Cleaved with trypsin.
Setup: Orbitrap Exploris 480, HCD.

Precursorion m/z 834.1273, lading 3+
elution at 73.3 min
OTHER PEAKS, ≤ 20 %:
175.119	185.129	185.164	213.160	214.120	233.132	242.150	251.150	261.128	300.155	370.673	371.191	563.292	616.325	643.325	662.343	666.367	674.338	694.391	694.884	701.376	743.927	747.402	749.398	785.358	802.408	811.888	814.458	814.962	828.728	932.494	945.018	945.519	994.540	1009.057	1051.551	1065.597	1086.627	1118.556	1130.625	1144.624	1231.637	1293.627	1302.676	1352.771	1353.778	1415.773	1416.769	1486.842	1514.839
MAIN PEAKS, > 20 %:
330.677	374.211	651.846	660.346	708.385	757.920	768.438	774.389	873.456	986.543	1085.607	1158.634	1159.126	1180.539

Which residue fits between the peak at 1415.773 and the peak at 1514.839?
The step is 99.066; valine (V) has residue mass 99.068 and matches it.

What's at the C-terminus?
Arginine [R].

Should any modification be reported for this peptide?
Modifications to report: none.

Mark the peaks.
175.119 (y1), 563.292 (y5), 660.346 (y6), 330.677 (y6++), 774.389 (y7), 873.456 (y8), 986.543 (y9), 1085.607 (y10), 1352.771 (y13), 945.018 (y18++), 1009.057 (y19++), 1065.597 (y20++), 1158.634 (y22++), 185.129 (b2), 242.150 (b3), 371.191 (b4), 768.438 (b7), 994.540 (b9), 1051.551 (b10), 1302.676 (b13), 651.846 (b13++), 1415.773 (b14), 708.385 (b14++), 1514.839 (b15), 757.920 (b15++), 814.458 (b16++), 643.325 (y6-NH3), 749.398 (b15-NH3++), 1486.842 (a15), 185.164 (internal LV-CO), 213.160 (internal LV), 214.120 (internal VN), 300.155 (internal IGE), 814.962 (b16++ 13C), 1159.126 (y22++ 13C), 1353.778 (y13 13C), 1416.769 (b14 13C)

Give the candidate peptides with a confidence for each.
  AIGELQRPEGPPGLVIVNPPYGAR 99%

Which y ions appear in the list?
y1, y5, y6, y7, y8, y9, y10, y13, y18, y19, y20 and y22.

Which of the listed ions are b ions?
b2, b3, b4, b7, b9, b10, b13, b14, b15 and b16.

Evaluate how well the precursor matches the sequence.
Calculated m/z: 834.1272; error: +0.1 ppm.

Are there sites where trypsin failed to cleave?
None were missed.